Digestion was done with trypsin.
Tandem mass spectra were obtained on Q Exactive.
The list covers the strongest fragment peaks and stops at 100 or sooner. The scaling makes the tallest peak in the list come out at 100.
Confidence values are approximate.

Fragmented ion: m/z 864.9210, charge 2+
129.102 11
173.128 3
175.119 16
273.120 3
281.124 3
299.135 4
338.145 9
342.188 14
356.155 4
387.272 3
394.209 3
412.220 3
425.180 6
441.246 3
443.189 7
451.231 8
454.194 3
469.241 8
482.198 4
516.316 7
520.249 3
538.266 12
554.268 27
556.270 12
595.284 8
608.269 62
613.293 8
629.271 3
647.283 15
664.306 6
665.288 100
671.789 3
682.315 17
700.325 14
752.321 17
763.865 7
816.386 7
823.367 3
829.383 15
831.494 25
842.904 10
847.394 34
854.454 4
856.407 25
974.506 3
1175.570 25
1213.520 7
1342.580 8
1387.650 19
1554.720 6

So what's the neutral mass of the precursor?
Subtract 1.00728 from the m/z and multiply the result by 2: 1727.827 Da.

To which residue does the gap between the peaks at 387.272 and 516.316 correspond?
It works out to 129.044, which fits glutamate (E) (residue mass 129.043).

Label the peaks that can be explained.
mz,ion
175.119,y1 +R
387.272,y3 +IV
516.316,y4 +E
974.506,y8
1175.570,y10 +SN
1387.650,y12 +PD
342.188,b3 +ANR
554.268,b5 +PD
1213.520,b11
1342.580,b12 +E
671.789,b12++
1554.720,b14 +IV
763.865,y13-NH3++

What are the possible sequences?
* ANRPDSNTPMEEIVR [99%]

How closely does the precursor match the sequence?
The theoretical value, m/z 864.9203, yields a relative error of +0.8 ppm.

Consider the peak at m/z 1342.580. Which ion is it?
The peak at m/z 1342.580 is b12: the first 12 residues (ANRPDSNTPMEE), charge 1+.

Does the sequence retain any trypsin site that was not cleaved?
Zero missed sites.